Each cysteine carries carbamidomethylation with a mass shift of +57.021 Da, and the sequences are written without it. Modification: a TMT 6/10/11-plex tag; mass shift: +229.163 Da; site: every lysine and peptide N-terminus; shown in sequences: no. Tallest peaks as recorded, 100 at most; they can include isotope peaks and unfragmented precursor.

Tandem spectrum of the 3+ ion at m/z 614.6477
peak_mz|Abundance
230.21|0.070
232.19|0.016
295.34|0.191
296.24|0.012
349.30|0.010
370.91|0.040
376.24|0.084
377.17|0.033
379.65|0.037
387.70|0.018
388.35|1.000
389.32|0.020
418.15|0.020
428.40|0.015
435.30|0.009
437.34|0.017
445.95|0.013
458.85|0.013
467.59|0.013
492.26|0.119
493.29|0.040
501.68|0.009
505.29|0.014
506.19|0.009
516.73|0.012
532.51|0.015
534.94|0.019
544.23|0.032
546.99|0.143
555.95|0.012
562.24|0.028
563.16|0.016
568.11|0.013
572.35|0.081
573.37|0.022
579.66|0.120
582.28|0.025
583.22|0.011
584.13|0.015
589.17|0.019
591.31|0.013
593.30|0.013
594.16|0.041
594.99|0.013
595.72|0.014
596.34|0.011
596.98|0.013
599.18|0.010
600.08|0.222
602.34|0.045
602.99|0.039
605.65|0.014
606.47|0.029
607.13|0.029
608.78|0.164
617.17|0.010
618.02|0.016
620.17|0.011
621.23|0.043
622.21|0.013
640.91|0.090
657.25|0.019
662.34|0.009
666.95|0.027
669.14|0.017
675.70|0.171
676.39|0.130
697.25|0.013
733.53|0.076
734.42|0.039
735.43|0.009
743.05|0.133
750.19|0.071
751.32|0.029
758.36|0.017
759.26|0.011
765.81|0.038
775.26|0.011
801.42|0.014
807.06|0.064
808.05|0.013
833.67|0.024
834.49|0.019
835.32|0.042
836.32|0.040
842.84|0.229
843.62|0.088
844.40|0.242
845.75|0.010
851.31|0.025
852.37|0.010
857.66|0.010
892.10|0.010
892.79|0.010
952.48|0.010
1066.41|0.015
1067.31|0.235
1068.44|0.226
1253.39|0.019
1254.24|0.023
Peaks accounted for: y1 +K 376.24, y3++ +GR 295.34, y5++ +GE 388.35, y8++ +TTN[Deamidated] 546.99, y10++ +EE 675.70, b2 +FD 492.26, b3 +E 621.23, b4 +E 750.19, b5 +T 851.31, b7 +TN[Deamidated] 1067.31, y3-NH3 572.35, y9-H2O++ 602.34, y10-H2O++ 666.95, parent-H2O+++ 608.78, b2 isotope 493.29, y3-NH3 isotope 573.37, b3 isotope 622.21, b4 isotope 751.32, b5 isotope 852.37
Best candidate: FDEETTN[Deamidated]GEGRK (near certain)
Theoretical neutral mass: 1840.9209 Da | Error: +0.2 ppm | Intensity explained: 46% | Bond coverage: 7 of 11 | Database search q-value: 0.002 | Protein match: Tropomodulin-2 (Tmod2, Q9JKK7) | Observed mass: 1840.921 Da | Stretches of unproven order: F1-D2, T6-N7, G8-E9, G10-R11

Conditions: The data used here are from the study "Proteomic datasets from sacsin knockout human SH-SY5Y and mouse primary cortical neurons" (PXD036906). Sample from Mus musculus. Peptides were generated by digestion with trypsin. Fragmented using CID. Fragment masses are of low resolution, good to about 0.5 m/z.